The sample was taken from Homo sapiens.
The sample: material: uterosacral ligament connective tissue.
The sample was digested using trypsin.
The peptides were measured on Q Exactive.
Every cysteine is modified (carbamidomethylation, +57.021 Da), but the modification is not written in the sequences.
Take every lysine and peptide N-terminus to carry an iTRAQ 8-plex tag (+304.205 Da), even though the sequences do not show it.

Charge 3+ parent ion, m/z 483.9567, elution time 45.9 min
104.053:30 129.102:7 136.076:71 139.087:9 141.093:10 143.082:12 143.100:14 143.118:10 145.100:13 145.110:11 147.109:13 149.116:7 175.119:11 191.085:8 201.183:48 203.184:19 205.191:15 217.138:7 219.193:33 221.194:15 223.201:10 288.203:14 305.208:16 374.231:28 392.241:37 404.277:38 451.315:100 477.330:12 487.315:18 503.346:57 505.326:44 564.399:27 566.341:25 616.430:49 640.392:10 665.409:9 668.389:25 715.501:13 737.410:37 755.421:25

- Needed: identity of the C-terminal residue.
  Lysine (K)

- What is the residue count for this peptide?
  Residues: 7.

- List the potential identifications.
  SLYSMIK [confident, 99%]

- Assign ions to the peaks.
    451.315 y_1
  564.399 y_2
  392.241 b_1
  505.326 b_2
  668.389 b_3
  755.421 b_4
  487.315 b_2-H2O
  737.410 b_4-H2O
  477.330 a_2
  640.392 a_3
  104.053 Imm-M
  136.076 Imm-Y